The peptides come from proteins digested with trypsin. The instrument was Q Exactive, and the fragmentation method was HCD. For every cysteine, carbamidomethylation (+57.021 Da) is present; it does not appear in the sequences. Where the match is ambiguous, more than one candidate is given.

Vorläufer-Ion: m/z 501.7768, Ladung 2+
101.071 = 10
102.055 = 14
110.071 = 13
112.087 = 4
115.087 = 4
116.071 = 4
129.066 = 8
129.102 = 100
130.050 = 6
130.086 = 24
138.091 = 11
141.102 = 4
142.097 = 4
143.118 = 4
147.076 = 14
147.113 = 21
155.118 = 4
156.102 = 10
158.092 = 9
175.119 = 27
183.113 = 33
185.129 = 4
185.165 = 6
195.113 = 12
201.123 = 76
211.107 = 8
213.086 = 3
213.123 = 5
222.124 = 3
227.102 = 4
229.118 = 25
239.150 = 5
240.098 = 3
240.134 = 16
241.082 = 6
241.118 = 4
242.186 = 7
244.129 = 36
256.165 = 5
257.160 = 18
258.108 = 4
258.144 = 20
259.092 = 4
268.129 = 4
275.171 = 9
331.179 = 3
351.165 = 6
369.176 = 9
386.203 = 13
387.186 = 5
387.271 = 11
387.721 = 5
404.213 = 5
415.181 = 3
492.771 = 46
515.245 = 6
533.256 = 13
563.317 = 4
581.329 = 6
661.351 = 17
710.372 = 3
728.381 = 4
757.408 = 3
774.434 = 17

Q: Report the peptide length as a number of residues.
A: The peptide is 8 residues long.

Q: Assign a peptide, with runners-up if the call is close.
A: EVIKEEQK, 0.99

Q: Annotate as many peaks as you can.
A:
- 101.071: immonium Q
- 102.055: a(1)
- 129.102: y(1)-18
- 130.086: y(1)-17
- 147.113: y(1)
- 201.123: a(2)
- 211.107: b(2)-18
- 229.118: b(2)
- 240.098: int EQ-18
- 241.082: int EE-18
- 242.186: int IK
- 257.160: y(2)-18
- 258.108: int EQ
- 258.144: y(2)-17
- 259.092: int EE
- 275.171: y(2)
- 331.179: y(5)^2+
- 386.203: y(3)-18
- 387.186: y(3)-17
- 387.721: y(6)^2+
- 404.213: y(3)
- 492.771: prec-18^2+
- 515.245: y(4)-18
- 533.256: y(4)
- 581.329: b(5)-18
- 661.351: y(5)
- 710.372: b(6)-18
- 728.381: b(6)
- 757.408: y(6)-17
- 774.434: y(6)

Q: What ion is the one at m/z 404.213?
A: m/z 404.213 = y(3); the last 3 residues (EQK), charge 1+.